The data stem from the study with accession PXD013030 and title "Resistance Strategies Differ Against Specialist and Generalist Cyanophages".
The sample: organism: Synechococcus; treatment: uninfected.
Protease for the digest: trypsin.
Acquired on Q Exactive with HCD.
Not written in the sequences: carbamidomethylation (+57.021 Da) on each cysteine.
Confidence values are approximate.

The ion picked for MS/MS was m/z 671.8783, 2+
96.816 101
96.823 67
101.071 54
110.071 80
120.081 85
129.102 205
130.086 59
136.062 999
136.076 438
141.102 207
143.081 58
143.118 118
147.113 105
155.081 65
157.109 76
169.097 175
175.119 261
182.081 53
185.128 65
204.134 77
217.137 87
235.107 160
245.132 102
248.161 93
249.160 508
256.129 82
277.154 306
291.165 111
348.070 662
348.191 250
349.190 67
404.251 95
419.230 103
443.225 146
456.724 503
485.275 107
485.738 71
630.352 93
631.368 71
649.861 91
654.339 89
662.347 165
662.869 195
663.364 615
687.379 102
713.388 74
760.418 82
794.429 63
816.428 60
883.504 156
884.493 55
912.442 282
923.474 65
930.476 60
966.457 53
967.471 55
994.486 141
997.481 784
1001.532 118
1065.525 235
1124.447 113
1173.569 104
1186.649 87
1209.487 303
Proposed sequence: RNSILEAVPTSR
Match confidence: 0.90
Formula: C56H99N19O19
Bond coverage: 4 of 11
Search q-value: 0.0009
Order not shown by the fragments: N2-E6, A7-V8, P9-S11
Fragment ions: y1-18 (157.109), y1 (175.119), b6-18^2 (348.191), y4-17 (443.225), y6 (630.352), p-18^2 (662.869), p-17^2 (663.364), b6 (713.388), b8 (883.504), y11 (1186.649)
Apparently also in the isolation window: YLASM(+15.99)EGAVLSGK/2 at m/z 671.34, with y1 (147.113), y2 (204.134), b2 (277.154), y3 (291.165), y4 (404.251), y8 (760.418), y10 (994.486), y11 (1065.525)